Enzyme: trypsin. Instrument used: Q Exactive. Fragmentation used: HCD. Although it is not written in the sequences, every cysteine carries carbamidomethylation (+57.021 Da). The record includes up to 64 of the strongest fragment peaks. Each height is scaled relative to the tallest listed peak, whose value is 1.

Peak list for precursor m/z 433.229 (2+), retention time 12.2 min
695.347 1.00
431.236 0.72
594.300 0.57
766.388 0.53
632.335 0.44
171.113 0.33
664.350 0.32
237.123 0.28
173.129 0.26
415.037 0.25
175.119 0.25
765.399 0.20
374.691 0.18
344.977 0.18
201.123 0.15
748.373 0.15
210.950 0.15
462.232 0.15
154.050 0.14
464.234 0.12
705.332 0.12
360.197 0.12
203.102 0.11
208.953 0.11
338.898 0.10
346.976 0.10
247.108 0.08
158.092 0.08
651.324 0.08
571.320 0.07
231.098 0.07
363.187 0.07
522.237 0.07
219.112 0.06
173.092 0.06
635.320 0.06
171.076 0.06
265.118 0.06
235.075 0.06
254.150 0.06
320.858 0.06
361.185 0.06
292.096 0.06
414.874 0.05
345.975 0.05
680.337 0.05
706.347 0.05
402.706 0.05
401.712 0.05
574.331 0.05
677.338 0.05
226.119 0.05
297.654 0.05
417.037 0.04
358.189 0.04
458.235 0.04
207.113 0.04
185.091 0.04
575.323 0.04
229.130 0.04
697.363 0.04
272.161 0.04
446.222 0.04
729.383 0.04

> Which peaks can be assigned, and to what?
175.119 is y1 +R, 360.197 is y3 +NA, 431.236 is y4 +A, 594.300 is y5 +Y, 297.654 is y5++, 695.347 is y6 +T, 766.388 is y7 +A, 171.113 is b2 +VA, 272.161 is b3 +T, 158.092 is y1-NH3, 229.130 is y2-NH3, 677.338 is y6-H2O, 748.373 is y7-H2O, 374.691 is y7-H2O++, 254.150 is b3-H2O, 173.092 is int(AT), 237.123 is int(TY-CO), 247.108 is int(TY-H2O), 265.118 is int(TY)

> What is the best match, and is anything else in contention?
  VATYANAR, 99%

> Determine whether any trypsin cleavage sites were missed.
Missed sites: 0.

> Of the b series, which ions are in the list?
b2 and b3.

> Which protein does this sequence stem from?
H(+)-exporting diphosphatase (NbPPA1.2, A0A238ML06), residues 162 to 169.

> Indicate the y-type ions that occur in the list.
y1, y3, y4, y5, y6 and y7.